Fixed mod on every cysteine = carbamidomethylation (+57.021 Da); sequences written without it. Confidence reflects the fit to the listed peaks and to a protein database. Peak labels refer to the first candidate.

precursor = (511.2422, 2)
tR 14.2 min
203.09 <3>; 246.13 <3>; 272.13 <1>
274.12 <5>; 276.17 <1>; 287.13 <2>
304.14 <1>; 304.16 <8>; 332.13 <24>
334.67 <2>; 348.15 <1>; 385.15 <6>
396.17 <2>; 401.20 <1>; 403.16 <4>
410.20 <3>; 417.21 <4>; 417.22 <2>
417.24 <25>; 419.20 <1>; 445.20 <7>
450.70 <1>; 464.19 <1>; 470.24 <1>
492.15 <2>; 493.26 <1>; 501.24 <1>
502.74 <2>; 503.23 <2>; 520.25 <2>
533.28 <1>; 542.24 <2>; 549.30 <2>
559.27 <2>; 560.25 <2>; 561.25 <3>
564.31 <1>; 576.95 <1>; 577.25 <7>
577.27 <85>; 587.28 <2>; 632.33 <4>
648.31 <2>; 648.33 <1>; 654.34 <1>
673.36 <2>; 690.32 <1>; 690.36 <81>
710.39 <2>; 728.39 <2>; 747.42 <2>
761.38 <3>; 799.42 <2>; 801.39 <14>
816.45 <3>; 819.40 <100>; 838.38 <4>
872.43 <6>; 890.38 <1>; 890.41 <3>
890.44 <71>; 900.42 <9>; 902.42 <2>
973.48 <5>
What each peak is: [(304.16, "y2 +ER"), (417.24, "y3 +I"), (577.27, "y4 +C"), (690.36, "y5 +L"), (819.40, "y6 +E"), (410.20, "y6 2+"), (890.44, "y7 +A"), (203.09, "b2 +MA"), (332.13, "b3 +E"), (445.20, "b4 +L"), (287.13, "y2-NH3"), (560.25, "y4-NH3"), (801.39, "y6-H2O"), (401.20, "y6-H2O 2+"), (872.43, "y7-H2O"), (417.21, "a4"), (385.15, "internal ELC-H2O"), (403.16, "internal ELC")]
Likeliest peptide: MAELCIER
Estimated probability: 0.99
Competing matches: -
Mods: only the fixed ones | Monoisotopic mass: 1020.4732 Da | Intensity explained: 81% | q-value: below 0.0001 | Protein's organism: Akkermansia muciniphila | Observed mass: 1020.470 Da

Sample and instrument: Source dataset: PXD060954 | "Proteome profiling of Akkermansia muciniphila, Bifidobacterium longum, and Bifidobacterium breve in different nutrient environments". Species sampled: Akkermansia muciniphila ATCC BAA-835. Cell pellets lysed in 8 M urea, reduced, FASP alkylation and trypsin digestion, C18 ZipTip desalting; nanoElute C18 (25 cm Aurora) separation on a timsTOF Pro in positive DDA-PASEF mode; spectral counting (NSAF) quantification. Experimental condition: strain: ATCC BAA-835; treatment: monoculture; medium: BHI base medium; material: cell pellet; time: 24 h. Digested with trypsin. Acquired on timsTOF Pro.